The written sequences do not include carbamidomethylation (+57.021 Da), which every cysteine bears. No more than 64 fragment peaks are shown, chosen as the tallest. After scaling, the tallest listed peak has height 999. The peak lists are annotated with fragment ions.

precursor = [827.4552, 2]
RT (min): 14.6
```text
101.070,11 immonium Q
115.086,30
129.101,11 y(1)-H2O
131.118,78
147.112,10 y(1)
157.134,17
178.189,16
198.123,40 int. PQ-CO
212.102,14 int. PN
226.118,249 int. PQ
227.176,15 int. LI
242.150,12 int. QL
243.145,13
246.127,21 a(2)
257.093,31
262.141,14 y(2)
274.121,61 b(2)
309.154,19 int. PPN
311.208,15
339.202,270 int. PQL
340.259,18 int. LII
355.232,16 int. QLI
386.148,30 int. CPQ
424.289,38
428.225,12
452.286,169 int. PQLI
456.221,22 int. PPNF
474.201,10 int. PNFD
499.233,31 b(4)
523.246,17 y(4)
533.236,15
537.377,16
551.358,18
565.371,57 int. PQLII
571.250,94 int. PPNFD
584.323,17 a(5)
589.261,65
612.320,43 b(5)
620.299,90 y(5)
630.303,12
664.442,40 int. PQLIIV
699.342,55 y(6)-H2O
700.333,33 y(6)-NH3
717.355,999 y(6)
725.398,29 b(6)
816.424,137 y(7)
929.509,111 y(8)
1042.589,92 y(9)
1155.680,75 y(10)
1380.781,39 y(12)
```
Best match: LCPQLIIVPPNFDK
Conf.: 0.99
Formula: C77H124N18O20S
Theoretical neutral mass: 1652.8960 Da
Precursor mass error: -0.1 ppm
Bonds covered: 10 of 13
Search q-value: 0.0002
Neutral mass: 1652.896 Da

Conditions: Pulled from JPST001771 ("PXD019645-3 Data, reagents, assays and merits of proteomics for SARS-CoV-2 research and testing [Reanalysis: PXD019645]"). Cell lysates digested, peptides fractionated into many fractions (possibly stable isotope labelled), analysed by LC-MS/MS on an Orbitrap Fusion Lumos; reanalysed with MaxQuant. Conditions of this sample: material: cells. Protease for the digest: trypsin. The instrument in this experiment was Orbitrap Fusion Lumos.